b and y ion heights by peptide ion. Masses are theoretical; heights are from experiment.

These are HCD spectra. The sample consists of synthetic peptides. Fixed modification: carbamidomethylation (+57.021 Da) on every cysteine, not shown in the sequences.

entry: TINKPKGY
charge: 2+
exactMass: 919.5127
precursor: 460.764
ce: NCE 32
MZ: [182.081, 215.139, 239.103, 353.698, 367.198, 410.240, 464.250, 592.345, 706.388, 819.472]
abundance: [13.00, 24.00, 13.00, 8.00, 12.00, 15.00, 91.99, 16.00, 100.00, 8.00]
annotation: ["y_1", "b_2", "y_2", "y_6^2", "y_3", "y_7^2", "y_4", "y_5", "y_6", "y_7"]

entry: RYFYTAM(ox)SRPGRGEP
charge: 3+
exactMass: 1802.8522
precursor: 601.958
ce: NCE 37
MZ: [116.071, 306.659, 320.172, 366.179, 384.709, 428.225, 467.240, 515.257, 587.785, 596.782, 612.310, 630.303, 669.317, 731.351, 742.851, 802.388, 824.383, 949.424]
abundance: [64.40, 15.26, 6.78, 3.39, 28.81, 30.52, 23.73, 15.26, 3.39, 6.78, 100.00, 28.81, 5.08, 30.52, 5.08, 28.81, 6.78, 1.70]
annotation: ["y_1", "y_6^2", "b_2", "b_5^2", "y_7^2", "y_8^2", "b_3", "y_5", "y_11^2", "b_9^2", "y_6", "b_4", "y_12^2", "b_5", "y_13^2", "b_6", "y_14^2", "b_7"]

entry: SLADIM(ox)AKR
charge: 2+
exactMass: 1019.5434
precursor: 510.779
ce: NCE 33
MZ: [175.119, 201.123, 261.147, 272.160, 303.214, 317.689, 374.251, 375.202, 387.187, 410.721, 467.263, 500.271, 521.286, 634.370, 749.397, 820.435]
abundance: [20.00, 81.98, 1.00, 11.00, 5.00, 15.00, 14.00, 13.00, 16.00, 39.99, 12.00, 2.00, 25.00, 30.00, 46.00, 100.00]
annotation: ["y_1", "b_2", "y_4^2", "b_3", "y_2", "y_5^2", "y_3", "y_6^2", "b_4", "y_7^2", "y_8^2", "b_5", "y_4", "y_5", "y_6", "y_7"]

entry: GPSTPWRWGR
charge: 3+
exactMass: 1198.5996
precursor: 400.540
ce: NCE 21
MZ: [155.081, 242.114, 429.230, 479.754, 523.270, 571.796]
abundance: [12.00, 2.00, 26.00, 13.00, 100.00, 2.00]
annotation: ["b_2", "b_3", "y_6^2", "y_7^2", "y_8^2", "y_9^2"]

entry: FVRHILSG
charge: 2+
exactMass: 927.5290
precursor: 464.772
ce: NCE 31
MZ: [163.071, 247.144, 270.656, 276.155, 327.198, 383.740, 403.245, 427.256, 540.304, 653.388, 682.399, 766.472, 781.468]
abundance: [24.00, 1.00, 12.00, 6.00, 32.01, 18.01, 12.00, 9.00, 100.00, 64.01, 9.00, 11.00, 3.00]
annotation: ["y_2", "b_2", "b_4^2", "y_3", "b_5^2", "b_6^2", "b_3", "b_7^2", "b_4", "b_5", "y_6", "b_6", "y_7"]

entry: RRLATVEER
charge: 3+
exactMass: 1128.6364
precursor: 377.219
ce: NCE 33
MZ: [157.108, 175.119, 249.169, 299.693, 304.162, 349.227, 413.748, 433.204, 478.270, 487.275, 532.273, 633.320, 704.357, 817.441]
abundance: [17.00, 100.00, 5.00, 13.00, 37.01, 15.00, 45.00, 83.98, 28.00, 23.00, 42.99, 24.00, 13.00, 7.00]
annotation: ["b_2^2", "y_1", "b_4^2", "b_5^2", "y_2", "b_6^2", "b_7^2", "y_3", "b_8^2", "y_8^2", "y_4", "y_5", "y_6", "y_7"]

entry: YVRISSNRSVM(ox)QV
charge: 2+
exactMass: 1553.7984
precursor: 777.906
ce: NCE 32
MZ: [263.139, 419.240, 488.770, 646.841, 696.375, 719.367, 1023.489, 1136.573]
abundance: [15.38, 15.38, 7.69, 7.69, 100.00, 7.69, 7.69, 7.69]
annotation: ["b_2", "b_3", "b_8^2", "y_11^2", "y_12^2", "b_12^2", "y_9", "y_10"]

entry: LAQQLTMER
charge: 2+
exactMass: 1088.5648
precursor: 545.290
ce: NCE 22
MZ: [175.119, 185.128, 304.162, 313.187, 435.202, 441.246, 453.229, 488.748, 536.250, 554.330, 649.334, 655.377, 777.392, 786.418, 905.451, 915.460, 976.488]
abundance: [12.00, 30.00, 13.00, 31.01, 26.00, 23.00, 100.00, 25.00, 73.00, 24.00, 47.00, 6.00, 56.01, 2.00, 31.01, 1.00, 12.00]
annotation: ["y_1", "b_2", "y_2", "b_3", "y_3", "b_4", "y_7^2", "y_8^2", "y_4", "b_5", "y_5", "b_6", "y_6", "b_7", "y_7", "b_8", "y_8"]

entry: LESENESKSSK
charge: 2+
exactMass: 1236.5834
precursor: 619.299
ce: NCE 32
MZ: [147.113, 243.134, 321.177, 330.166, 498.236, 536.304, 562.757, 665.346, 779.389, 908.432, 995.464, 1124.507]
abundance: [18.01, 48.00, 13.00, 6.00, 54.98, 16.00, 30.00, 12.00, 25.00, 13.00, 100.00, 14.00]
annotation: ["y_1", "b_2", "y_3", "b_3", "y_9^2", "y_5", "y_10^2", "y_6", "y_7", "y_8", "y_9", "y_10"]

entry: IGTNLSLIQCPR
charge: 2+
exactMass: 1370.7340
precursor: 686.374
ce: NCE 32
MZ: [171.113, 175.119, 272.172, 386.203, 432.202, 499.287, 560.261, 586.320, 673.345, 699.404, 786.429, 873.461, 986.545, 1100.588, 1201.636, 1258.657]
abundance: [7.00, 6.00, 11.00, 13.00, 15.00, 6.00, 32.01, 2.00, 40.99, 2.00, 34.01, 100.00, 21.00, 12.00, 2.00, 11.00]
annotation: ["b_2", "y_1", "y_2", "b_4", "y_3", "b_5", "y_4", "b_6", "y_5", "b_7", "y_6", "y_7", "y_8", "y_9", "y_10", "y_11"]

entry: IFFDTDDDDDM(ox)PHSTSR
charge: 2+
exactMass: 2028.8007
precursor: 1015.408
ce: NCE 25
MZ: [175.119, 261.160, 262.151, 363.199, 408.228, 450.231, 523.255, 587.290, 588.733, 624.303, 646.246, 684.342, 739.330, 754.284, 811.797, 831.378, 854.357, 885.331, 946.405, 958.866, 969.384, 1061.432, 1084.411, 1176.459, 1199.438, 1291.486, 1346.473, 1406.512, 1507.560, 1580.585, 1622.587, 1667.617, 1768.664, 1769.656, 1855.696]
abundance: [5.97, 37.30, 8.95, 16.42, 5.97, 34.33, 10.45, 5.97, 2.98, 5.97, 5.97, 73.14, 8.95, 29.86, 26.86, 32.84, 10.45, 100.00, 16.42, 35.82, 7.46, 14.93, 8.95, 19.40, 16.42, 19.40, 10.45, 14.93, 16.42, 14.93, 16.42, 4.48, 2.98, 11.94, 2.98]
annotation: ["y_1", "b_2", "y_2", "y_3", "b_3", "y_4", "b_4", "y_5", "y_10^2", "b_5", "y_11^2", "y_6", "b_6", "y_13^2", "y_14^2", "y_7", "b_7", "y_15^2", "y_8", "y_16^2", "b_8", "y_9", "b_9", "y_10", "b_10", "y_11", "b_11", "y_12", "y_13", "b_13", "y_14", "b_14", "b_15", "y_15", "b_16"]